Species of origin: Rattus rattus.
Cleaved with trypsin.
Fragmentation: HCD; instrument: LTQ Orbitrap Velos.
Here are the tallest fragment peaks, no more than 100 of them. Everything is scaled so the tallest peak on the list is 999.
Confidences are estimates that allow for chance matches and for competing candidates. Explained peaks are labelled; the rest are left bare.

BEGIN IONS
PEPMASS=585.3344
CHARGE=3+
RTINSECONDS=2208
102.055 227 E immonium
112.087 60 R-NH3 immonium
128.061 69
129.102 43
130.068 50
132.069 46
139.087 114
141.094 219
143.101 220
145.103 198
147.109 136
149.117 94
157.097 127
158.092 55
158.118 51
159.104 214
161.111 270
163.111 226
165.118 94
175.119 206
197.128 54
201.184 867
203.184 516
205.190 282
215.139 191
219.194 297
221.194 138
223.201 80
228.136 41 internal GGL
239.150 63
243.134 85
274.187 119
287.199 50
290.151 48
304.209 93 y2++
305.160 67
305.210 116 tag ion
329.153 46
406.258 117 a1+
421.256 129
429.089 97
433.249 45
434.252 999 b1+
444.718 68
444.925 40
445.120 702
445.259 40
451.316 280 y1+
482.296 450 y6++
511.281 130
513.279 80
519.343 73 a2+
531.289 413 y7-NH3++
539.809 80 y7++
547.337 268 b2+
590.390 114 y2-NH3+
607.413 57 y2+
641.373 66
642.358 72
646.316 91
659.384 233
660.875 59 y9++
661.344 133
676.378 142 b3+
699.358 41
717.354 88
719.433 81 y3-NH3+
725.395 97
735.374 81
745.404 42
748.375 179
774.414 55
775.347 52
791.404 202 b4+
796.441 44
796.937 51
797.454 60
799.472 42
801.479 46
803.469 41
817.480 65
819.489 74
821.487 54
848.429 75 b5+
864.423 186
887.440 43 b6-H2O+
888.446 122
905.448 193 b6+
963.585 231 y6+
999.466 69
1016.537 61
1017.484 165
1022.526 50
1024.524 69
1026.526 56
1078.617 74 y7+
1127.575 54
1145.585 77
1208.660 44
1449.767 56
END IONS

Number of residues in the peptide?
10 residues.

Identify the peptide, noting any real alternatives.
[iTRAQ8plex]-ELEDGGLERK[iTRAQ8plex]
Match probability: 0.99

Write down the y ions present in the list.
y1, y2, y6, y7 and y9.

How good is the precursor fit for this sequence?
Referenced to the computed m/z of 585.3350, the error is -1.0 ppm.

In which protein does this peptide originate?
Epoxide hydrolase 1 (Ephx1, P07687, Rattus norvegicus), residues 339 to 348.